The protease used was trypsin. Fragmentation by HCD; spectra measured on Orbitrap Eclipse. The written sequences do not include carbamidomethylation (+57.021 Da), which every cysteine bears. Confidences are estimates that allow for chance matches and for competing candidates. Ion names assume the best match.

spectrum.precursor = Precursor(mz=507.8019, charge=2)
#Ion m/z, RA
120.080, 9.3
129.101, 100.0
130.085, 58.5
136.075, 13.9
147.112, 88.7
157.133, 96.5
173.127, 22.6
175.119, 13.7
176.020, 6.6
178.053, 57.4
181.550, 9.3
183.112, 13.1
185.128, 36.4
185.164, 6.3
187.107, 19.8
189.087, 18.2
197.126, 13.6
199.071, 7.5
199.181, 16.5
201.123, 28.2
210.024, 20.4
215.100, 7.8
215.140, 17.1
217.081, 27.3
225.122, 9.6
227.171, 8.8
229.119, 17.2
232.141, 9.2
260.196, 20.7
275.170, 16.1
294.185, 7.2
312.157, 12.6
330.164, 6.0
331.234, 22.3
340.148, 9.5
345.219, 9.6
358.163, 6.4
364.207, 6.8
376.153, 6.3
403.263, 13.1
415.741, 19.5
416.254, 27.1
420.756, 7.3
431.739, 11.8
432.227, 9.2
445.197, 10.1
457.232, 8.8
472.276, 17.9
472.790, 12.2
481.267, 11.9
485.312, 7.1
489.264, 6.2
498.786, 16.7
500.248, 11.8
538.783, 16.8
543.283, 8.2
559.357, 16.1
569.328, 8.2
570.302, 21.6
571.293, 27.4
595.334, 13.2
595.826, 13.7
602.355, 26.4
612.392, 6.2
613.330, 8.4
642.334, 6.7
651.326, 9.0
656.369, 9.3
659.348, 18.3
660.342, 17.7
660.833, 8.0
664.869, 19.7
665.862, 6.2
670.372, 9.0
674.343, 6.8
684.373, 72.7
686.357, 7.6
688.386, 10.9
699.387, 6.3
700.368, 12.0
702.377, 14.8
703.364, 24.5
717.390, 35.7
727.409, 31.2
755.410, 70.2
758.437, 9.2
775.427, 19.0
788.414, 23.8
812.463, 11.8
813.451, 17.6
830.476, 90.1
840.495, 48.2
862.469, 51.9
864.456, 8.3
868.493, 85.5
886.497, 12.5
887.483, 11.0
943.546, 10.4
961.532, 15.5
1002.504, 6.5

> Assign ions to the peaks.
147.112  y1 +K
260.196  y2 +L
331.234  y3 +A
602.355  y5 +RD
717.390  y6 +D
830.476  y7 +L
415.741  y7++
943.546  y8 +L
472.276  y8++
185.128  b2 +AL
684.373  b6
755.410  b7 +A
868.493  b8 +L
129.101  y1-H2O
130.085  y1-NH3
699.387  y6-H2O
700.368  y6-NH3
812.463  y7-H2O
813.451  y7-NH3
157.133  a2
656.369  a6
727.409  a7
840.495  a8
498.786  parent-H2O++
500.248  internal LDRD

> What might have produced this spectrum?
* ALLDRDALK (prob. 0.99)

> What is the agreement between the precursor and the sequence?
Using the theoretical m/z of 507.8007, one obtains an error of +2.3 ppm.

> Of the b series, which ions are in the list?
b2, b6, b7 and b8.

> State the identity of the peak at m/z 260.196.
That's y2 at m/z 260.196, in other words the last 2 residues (LK), charge 1+.